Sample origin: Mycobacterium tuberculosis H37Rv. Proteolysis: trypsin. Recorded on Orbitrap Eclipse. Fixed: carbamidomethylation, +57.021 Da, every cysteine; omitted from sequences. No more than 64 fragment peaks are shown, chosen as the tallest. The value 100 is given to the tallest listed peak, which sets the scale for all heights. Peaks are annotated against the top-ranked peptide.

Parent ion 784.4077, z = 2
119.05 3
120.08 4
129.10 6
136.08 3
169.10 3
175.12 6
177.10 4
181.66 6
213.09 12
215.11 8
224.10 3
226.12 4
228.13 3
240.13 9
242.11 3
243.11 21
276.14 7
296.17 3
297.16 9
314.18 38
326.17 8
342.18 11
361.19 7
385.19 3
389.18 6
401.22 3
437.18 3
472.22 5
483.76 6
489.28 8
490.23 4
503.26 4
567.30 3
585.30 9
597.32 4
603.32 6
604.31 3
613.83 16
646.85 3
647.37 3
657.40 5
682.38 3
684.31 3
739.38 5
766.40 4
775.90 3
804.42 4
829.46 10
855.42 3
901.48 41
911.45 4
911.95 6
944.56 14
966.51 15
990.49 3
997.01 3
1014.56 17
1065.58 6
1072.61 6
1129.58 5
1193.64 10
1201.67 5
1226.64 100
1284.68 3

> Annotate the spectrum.
175.12: y1 +R
489.28: y5
604.31: y6 +D
804.42: y8 +SL
901.48: y9 +P
1014.56: y10 +L
1129.58: y11 +D
1226.64: y12 +P
613.83: y12++
243.11: b4
342.18: b5 +V
314.18: y3-NH3
401.22: y4-NH3
215.11: a4
775.90: parent-NH3++
213.09: internal PD
228.13: internal AGV
326.17: internal PDL

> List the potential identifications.
GGAGVPDLPSLDASGVR
Est. probability: 99%
Other candidates: -
Probable co-eluting peptide: GFAVGAVHGDLGQLAR, charge 2, m/z 784.42; its peaks: b3 276.14, b6 503.26, y6 657.40, y8 829.46, y9 966.51, y10 1065.58, y12 1193.64